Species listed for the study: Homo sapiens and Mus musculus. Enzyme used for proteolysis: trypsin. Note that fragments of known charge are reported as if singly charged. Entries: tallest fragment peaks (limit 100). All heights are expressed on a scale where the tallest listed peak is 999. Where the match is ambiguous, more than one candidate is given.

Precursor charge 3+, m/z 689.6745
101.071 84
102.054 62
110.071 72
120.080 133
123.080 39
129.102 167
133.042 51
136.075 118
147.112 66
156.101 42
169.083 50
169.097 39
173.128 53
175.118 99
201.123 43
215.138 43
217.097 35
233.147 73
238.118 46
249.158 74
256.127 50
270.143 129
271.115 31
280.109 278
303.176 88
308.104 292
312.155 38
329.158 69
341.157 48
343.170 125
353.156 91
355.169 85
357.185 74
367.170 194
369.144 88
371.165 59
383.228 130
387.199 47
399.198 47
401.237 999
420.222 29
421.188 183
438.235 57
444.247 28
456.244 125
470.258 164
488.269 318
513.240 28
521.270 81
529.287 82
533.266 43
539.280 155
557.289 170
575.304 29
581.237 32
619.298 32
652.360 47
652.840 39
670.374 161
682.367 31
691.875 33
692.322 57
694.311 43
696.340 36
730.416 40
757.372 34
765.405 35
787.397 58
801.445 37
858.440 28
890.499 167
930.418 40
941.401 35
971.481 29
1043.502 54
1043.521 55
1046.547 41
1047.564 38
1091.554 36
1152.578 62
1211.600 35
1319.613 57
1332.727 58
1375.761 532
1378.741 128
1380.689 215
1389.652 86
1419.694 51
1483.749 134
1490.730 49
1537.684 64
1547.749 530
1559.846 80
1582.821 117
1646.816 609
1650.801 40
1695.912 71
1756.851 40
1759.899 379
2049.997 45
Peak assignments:
101.071: Imm-Q
120.080: Imm-F
133.042: a1
175.118: y1
280.109: a2
308.104: b2
421.188: b3
652.840: y11^2
1091.554: y9
1419.694: y12
1483.749: y14-CH4SO
1490.730: y13
1547.749: y14
1582.821: y15-CH4SO
1646.816: y15
1695.912: y16-CH4SO
1759.899: y16
ID: C(+57.02)FIVGADNVGSKQM(+15.99)QQIR
Reliability: highly likely, 90%
Chemical formula: C86H143N27O28S2; Calculated monoisotopic mass: 2066.0037 Da; Precursor error: -1.0 ppm; Matched intensity: 30%; Bond coverage: 8 of 17; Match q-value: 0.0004